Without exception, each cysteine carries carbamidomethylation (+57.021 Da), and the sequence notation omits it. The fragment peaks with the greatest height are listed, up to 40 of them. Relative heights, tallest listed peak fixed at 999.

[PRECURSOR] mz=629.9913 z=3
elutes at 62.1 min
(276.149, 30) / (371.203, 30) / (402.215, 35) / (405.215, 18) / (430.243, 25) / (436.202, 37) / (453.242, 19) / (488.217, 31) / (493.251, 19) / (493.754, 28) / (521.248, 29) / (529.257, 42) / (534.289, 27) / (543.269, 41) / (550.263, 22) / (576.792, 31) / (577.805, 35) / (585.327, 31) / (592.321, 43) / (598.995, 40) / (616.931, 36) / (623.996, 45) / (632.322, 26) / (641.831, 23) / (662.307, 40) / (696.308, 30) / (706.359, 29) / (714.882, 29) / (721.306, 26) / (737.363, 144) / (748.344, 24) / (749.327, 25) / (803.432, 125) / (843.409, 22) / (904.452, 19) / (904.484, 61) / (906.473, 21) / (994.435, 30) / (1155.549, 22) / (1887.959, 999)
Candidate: DRVSFEHLTPVFPSEK, 0.90
Mods: none | Calculated monoisotopic mass: 1886.9527 Da | Precursor error: -0.3 ppm | Matched intensity: 62% | Bonds covered: 6 of 15 | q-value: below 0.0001 | Organism: Flavobacterium johnsoniae | Residues the ladder does not order: D1-V3, S4-E6, P10-S14, E15-K16
Peak labels: 1887.959 = prec+, 803.432 = y7+, 904.484 = y8+, 623.996 = prec-H2O+++, 543.269 = b9++, 436.202 = b7++, 402.215 = y7++, 577.805 = y10++, 276.149 = y2+, 371.203 = b3+, 706.359 = b12-NH3++, 632.322 = b11-H2O++

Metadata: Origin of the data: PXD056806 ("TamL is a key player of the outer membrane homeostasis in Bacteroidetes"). Origin (species): Flavobacterium johnsoniae. The sample: medium: CYE medium. Enzyme used for proteolysis: trypsin. Which instrument? timsTOF Pro.